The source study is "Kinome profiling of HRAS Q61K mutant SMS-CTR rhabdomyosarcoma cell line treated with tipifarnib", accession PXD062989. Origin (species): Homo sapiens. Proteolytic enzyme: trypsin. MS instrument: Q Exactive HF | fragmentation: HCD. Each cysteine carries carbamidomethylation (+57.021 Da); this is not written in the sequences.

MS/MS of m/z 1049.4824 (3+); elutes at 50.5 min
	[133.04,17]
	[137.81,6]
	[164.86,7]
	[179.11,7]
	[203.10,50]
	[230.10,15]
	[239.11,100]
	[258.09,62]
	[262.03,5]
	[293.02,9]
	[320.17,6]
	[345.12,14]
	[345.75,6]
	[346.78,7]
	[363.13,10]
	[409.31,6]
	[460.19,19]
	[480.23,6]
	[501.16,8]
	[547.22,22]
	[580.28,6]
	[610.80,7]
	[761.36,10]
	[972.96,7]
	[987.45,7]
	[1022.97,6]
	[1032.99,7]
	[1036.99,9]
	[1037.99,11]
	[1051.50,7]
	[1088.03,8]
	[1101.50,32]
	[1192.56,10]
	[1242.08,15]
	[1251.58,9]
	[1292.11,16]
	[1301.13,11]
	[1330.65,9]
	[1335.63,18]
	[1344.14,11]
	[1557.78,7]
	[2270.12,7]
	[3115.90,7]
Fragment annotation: 133.04 = imm(C(cam)) | 203.10 = y2 | 230.10 = PC-CO internal | 258.09 = PC internal | 320.17 = b2 | 345.12 = y3-H2O | 363.13 = y3 | 460.19 = y4 | 547.22 = y5 | 761.36 = b6 | 972.96 = b17 2+ | 987.45 = b8 | 1022.97 = y20-H2O 2+ | 1036.99 = b19 2+ | 1101.50 = b20 2+ | 1242.08 = b23-H2O 2+ | 1292.11 = b24-NH3 2+ | 1335.63 = b25-NH3 2+ | 1344.14 = b25 2+
Interpretation: YRPENTPEPVSTSVSHYGAEPTTVSPCPS
Confidence: very likely
Other contenders: none in contention
PTMs: only the fixed ones
Precursor mass error: -1.4 ppm
Matched intensity: 56%
Backbone bonds with an ion: 10 of 28
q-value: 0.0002
Protein match: Tyrosine-protein kinase Yes (YES1, P07947)
Protein's organism: Homo sapiens